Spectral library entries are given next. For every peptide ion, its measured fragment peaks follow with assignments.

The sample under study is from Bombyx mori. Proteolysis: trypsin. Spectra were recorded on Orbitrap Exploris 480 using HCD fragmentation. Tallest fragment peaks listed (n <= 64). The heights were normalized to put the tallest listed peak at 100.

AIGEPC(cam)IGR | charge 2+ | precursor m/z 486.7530
> 104.054/10%
> 112.088/3% imm(R-NH3)
> 127.088/27%
> 128.108/6%
> 130.034/4%
> 130.067/9%
> 136.077/10%
> 155.083/6%
> 157.135/47% a2+
> 158.094/6% y1-NH3+
> 159.078/2%
> 159.093/40%
> 170.062/6%
> 172.110/4%
> 174.059/2%
> 175.090/19%
> 175.120/13% y1+
> 185.073/3%
> 185.130/12% b2+
> 187.073/4%
> 188.073/3%
> 191.086/74%
> 193.082/3%
> 203.087/4%
> 215.117/5% y2-NH3+
> 219.081/26%
> 227.084/2%
> 232.142/100% y2+
> 242.152/8% b3+
> 258.093/5%
> 268.110/15%
> 296.106/3%
> 301.165/4%
> 301.660/4% y5++
> 312.131/2%
> 313.131/3%
> 313.169/5%
> 329.159/2%
> 330.145/9%
> 341.162/11%
> 347.170/25%
> 368.658/6%
> 376.164/6%
> 398.186/2%
> 405.162/11%
> 417.688/2%
> 454.211/3%
> 462.185/2%
> 510.234/13%
> 550.232/4%
> 567.256/72%
> 601.312/3%
> 602.312/37% y5+
> 719.287/2%
> 731.361/4% y6+
> 736.313/4%
> 751.325/4%
> 753.338/45%
> 769.334/5%
> 770.347/3%
> 788.378/37% y7+
> 824.373/12%
> 834.360/20%
> 840.373/4%
ID confidence: 0.98

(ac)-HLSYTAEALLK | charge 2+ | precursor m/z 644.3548
> 136.076/13% imm(Y)
> 141.103/5%
> 143.119/6%
> 147.114/37% y1+
> 152.083/51% a1+
> 171.114/16%
> 175.120/6%
> 180.078/11% b1+
> 187.146/11%
> 197.129/8%
> 199.182/7%
> 201.124/21%
> 214.157/5%
> 215.140/12%
> 217.099/6%
> 247.157/27%
> 251.105/8%
> 254.151/11%
> 258.147/6%
> 260.198/25% y2+
> 265.166/12% a2+
> 272.161/13%
> 275.152/11% b2-H2O+
> 286.141/100%
> 287.138/5%
> 293.162/23% b2+
> 315.169/10%
> 357.251/8%
> 361.247/18%
> 362.186/6% b3-H2O+
> 369.178/15%
> 371.232/27%
> 373.281/9% y3+
> 385.247/16%
> 387.190/11%
> 400.259/6%
> 410.242/5%
> 428.255/10%
> 444.322/9% y4+
> 472.281/5%
> 482.263/11%
> 500.276/8%
> 511.291/12%
> 517.338/10%
> 529.307/7%
> 618.389/7%
> 623.268/6%
> 635.354/6% p-H2O++
> 675.408/60%
> 788.493/36%
> 802.478/5%
> 803.472/9%
> 826.372/5% b7-H2O+
> 844.392/15% b7+
> 871.531/5%
> 872.547/7%
> 889.542/61%
> 897.415/7% b8-H2O+
> 915.426/21% b8+
> 995.549/24% y9+
> 1002.621/9%
> 1028.512/10% b9+
> 1108.636/9% y10+
> 1174.669/13%
ID confidence: 0.85

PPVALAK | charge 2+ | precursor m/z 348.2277
> 84.045/19%
> 84.081/88% imm(K-NH3)
> 86.097/95% imm(L/I)
> 87.056/17%
> 88.040/47%
> 102.056/34%
> 110.072/78%
> 112.088/7%
> 115.051/23%
> 116.071/7%
> 120.082/52%
> 127.051/7%
> 128.108/11%
> 129.103/100% y1-H2O+
> 130.087/27% y1-NH3+
> 136.077/21%
> 147.114/38% y1+
> 158.094/10%
> 166.062/14%
> 169.135/17%
> 172.073/7%
> 175.120/59%
> 177.104/9% b2-H2O+
> 197.130/12%
> 201.124/8% y2-NH3+
> 209.093/9%
> 218.151/11% y2+
> 219.152/6%
> 223.157/7%
> 224.179/7%
> 226.120/8%
> 233.650/9%
> 234.122/7%
> 251.151/13%
> 252.174/9%
> 267.111/7%
> 268.167/25% int(PVA)
> 274.189/21%
> 299.702/19% y6++
> 319.175/34%
> 322.188/9%
> 326.174/9%
> 336.170/13%
> 339.204/8%
> 341.221/7%
> 344.185/42%
> 353.260/7%
> 365.221/14% b4+
> 369.229/7%
> 381.253/12% int(PVAL)
> 400.727/10%
> 402.274/19% y4+
> 421.259/42%
> 452.288/6% int(PVALA)
> 466.238/11%
> 478.308/10% b5+
> 494.274/6%
> 501.345/10% y5+
> 523.265/10%
> 532.292/8%
> 550.302/53%
> 580.289/11%
> 598.396/38% y6+
> 687.363/21%
ID confidence: 0.99